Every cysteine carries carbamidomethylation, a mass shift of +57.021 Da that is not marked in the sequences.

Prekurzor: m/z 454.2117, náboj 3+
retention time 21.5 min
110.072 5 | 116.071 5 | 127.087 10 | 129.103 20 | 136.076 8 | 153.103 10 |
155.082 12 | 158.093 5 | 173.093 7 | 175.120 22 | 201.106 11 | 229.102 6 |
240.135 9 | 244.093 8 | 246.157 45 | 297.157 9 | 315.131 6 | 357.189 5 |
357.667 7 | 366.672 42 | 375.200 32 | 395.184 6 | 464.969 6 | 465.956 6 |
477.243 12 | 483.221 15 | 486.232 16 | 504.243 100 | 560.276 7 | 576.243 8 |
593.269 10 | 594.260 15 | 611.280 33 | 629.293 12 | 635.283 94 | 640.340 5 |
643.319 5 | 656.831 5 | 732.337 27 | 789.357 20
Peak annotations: 175.120 is y1, 246.157 is y2, 375.200 is y3, 504.243 is y4, 635.283 is y5, 732.337 is y6, 366.672 is y6²⁺, 789.357 is y7, 395.184 is y7²⁺, 629.293 is b6, 158.093 is y1-NH3, 357.189 is y3-H2O, 486.232 is y4-H2O, 357.667 is y6-H2O²⁺, 240.135 is b2-H2O, 483.221 is b4-H2O, 611.280 is b6-H2O, 127.087 is internal-GP-CO, 155.082 is internal-GP, 201.106 is internal-PM-CO, 229.102 is internal-PM, 244.093 is internal-NE, 315.131 is internal-NEA
Interpretation: EKNEAGPMEEAR (near certain)
PTMs: none | Chemical formula: C54H89N17O22S | Precursor mass error: +3.2 ppm | Cleavages seen: 7 of 11 | Organism: Homo sapiens | Neutral mass: 1359.613 Da | Order taken from the database: E1-A5

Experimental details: The sample comes from Homo sapiens. Digestion: trypsin. Frag. method: HCD.